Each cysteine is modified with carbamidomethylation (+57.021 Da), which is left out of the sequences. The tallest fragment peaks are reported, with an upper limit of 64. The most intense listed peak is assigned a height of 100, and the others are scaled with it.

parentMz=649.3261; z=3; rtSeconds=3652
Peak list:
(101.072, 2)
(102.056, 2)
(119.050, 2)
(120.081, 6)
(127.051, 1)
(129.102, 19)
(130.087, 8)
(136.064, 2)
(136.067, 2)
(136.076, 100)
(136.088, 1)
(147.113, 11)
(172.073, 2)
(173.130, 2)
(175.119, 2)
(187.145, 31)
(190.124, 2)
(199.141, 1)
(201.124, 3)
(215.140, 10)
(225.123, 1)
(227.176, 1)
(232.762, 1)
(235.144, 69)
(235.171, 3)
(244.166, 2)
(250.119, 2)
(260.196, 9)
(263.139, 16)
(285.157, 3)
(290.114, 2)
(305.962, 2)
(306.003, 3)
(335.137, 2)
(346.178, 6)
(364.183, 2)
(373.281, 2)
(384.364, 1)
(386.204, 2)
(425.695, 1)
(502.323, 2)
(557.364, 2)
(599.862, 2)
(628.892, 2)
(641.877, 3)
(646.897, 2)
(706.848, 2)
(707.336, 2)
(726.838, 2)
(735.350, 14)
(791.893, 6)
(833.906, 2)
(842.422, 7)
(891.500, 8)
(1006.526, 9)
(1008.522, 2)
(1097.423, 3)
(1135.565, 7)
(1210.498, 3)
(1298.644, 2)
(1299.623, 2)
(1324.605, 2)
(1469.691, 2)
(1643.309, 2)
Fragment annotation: 136.076: imm(Y), 235.144: a2, 187.145: y3++, 129.102: y1-H2O, 263.139: b2, 735.350: y12++, 147.113: y1, 215.140: TL internal, 260.196: y2, 1006.526: y8, 130.087: y1-NH3, 891.500: y7, 1135.565: y9, 842.422: y14++, 791.893: y13++, 346.178: b3-H2O, 285.157: LGN internal, 201.124: VT internal, 706.848: y11++, 726.838: y12-NH3++, 1469.691: y12, 1298.644: y10, 173.130: VT-CO internal, 102.056: imm(E), 373.281: y3, 364.183: b3, 502.323: y4, 833.906: y14-NH3++, 335.137: GNY internal, 386.204: TLGN internal, 172.073: GN internal, 227.176: IL internal
Plausible peptides:
* YVTLGNYEDTCKEILK: high, 99%
Modified residues: only the fixed ones
Chemical formula: C86H136N20O29S
Monoisotopic mass: 1944.9503 Da
Mass error: +3.2 ppm
Intensity explained: 85%
Precursor neutral mass: 1944.956 Da
Residues whose order the peaks leave open: Y1-V2, T10-K12

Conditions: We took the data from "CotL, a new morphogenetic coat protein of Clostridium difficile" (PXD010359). Derived from Clostridioides difficile 630. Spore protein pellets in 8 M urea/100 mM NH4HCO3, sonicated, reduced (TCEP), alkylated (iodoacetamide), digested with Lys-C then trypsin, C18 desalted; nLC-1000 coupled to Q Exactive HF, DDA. Experimental condition: strain: 630; material: spores; extract: total spore proteins, urea 8 M. Proteins were cut into peptides with trypsin. The instrument in this experiment was Q Exactive HF; ions were fragmented by HCD.